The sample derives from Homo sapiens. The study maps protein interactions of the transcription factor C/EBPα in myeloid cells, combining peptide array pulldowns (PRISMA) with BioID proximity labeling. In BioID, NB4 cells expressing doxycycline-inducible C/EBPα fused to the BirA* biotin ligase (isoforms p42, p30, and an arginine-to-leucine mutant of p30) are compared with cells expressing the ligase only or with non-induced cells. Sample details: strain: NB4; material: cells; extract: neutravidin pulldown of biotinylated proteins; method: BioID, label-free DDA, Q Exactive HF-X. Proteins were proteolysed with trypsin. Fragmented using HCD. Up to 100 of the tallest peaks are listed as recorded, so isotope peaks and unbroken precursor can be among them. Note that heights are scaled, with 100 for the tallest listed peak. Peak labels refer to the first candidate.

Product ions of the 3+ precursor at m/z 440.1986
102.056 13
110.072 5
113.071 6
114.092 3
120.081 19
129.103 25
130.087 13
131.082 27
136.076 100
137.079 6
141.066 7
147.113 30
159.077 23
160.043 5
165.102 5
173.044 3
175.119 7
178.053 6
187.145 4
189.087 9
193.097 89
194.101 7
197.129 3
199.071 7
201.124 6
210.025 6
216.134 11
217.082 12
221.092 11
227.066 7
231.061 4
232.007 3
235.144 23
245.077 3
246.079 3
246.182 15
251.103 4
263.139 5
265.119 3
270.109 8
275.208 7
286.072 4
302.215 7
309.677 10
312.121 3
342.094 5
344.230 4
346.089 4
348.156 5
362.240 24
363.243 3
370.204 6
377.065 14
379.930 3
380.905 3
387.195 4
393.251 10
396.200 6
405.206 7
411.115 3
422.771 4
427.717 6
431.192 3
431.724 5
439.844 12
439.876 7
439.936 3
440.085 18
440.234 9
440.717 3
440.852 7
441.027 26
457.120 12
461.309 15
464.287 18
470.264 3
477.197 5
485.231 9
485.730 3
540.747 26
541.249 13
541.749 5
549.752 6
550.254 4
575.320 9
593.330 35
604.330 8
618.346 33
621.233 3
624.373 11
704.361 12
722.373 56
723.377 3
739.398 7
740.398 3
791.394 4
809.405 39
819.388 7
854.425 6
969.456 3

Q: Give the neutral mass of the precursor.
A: 1317.574 Da. Working: subtract the proton mass 1.00728 from the m/z, then multiply by 3.

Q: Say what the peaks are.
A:
147.113  y1 +K
275.208  y2 +K
362.240  y3 +S
461.309  y4 +V
624.373  y5 +Y
739.398  y6 +D
370.204  y6^2
854.425  y7 +D
427.717  y7^2
969.456  y8 +D
485.231  y8^2
549.752  y9^2 +E
221.092  b2 +GY
129.103  y1-H2O
130.087  y1-NH3
344.230  y3-H2O
722.373  y6-NH3
540.747  y9-H2O^2
193.097  a2
216.134  internal SK
217.082  internal ED-CO
227.066  internal ED-H2O
231.061  internal DD
235.144  internal YV-CO
245.077  internal ED
263.139  internal YV
346.089  internal DDD
102.056  immonium E
136.076  immonium Y
137.079  immonium Y M+1
194.101  a2 M+1
363.243  y3 M+1
485.730  y8^2 M+1
541.249  y9-H2O^2 M+1
541.749  y9-H2O^2 M+2
550.254  y9^2 M+1
723.377  y6-NH3 M+1
740.398  y6 M+1

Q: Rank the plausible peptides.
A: GYEDDDYVSKK - almost certain
Another precursor seems to contribute: ASEEAFVK, 2+, precursor 440.73. Ions: b2 159.077, y2 246.182, y3 393.251, y4 464.287, y5 593.330, y7 809.405